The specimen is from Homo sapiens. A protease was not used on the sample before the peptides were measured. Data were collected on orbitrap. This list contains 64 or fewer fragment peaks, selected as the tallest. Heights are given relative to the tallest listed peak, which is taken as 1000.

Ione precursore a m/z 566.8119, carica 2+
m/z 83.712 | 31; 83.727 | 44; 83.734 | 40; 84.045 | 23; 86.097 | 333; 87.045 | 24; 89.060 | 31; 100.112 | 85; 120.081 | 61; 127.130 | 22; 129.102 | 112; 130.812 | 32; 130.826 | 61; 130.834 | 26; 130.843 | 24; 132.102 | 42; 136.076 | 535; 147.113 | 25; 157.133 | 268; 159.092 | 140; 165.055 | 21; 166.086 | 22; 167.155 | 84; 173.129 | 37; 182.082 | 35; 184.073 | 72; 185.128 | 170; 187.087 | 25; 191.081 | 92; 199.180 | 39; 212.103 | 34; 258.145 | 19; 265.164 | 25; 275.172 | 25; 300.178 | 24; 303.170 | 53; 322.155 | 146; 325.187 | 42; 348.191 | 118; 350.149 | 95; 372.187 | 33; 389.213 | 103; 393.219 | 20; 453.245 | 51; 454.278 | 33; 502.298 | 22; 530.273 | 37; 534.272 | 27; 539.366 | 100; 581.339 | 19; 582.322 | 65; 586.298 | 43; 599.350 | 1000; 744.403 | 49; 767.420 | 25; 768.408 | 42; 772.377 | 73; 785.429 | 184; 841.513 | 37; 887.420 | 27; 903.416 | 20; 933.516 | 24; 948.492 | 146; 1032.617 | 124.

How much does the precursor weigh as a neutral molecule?
Mass (neutral) 1131.609 Da, computed as (m/z − 1.00728) × 2.

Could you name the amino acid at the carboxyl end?
Lysine, symbol K.

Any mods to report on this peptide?
No modification to report.

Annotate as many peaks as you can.
y_1 +K: 147.11
y_2 +Q: 275.17
y_3 +N: 389.21
y_4 +L: 502.30
y_5 +P: 599.35
y_5(2+): 300.18
y_6 +W: 785.43
y_6(2+): 393.22
y_7 +Y: 948.49
b_2 +AL: 185.13
b_3 +Y: 348.19
b_4 +W: 534.27
b_6 +PL: 744.40
y_1-H2O: 129.10
y_2-NH3: 258.15
y_3-NH3: 372.19
y_5-NH3: 582.32
y_6-NH3: 768.41
a_2: 157.13
int. YW-CO: 322.16
int. PLN: 325.19
int. YW: 350.15
int. PLNQ: 453.25
immonium Q-NH3: 84.05
immonium L/I: 86.10
immonium Y: 136.08
immonium W: 159.09

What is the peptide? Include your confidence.
#1 ALYWPLNQK (0.99)

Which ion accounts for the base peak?
For m/z 599.350, the assignment is y_5: the last 5 residues (PLNQK), charge 1+.

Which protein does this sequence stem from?
Matrix metalloproteinase-19 (MMP19, Q99542), residues 383 to 391.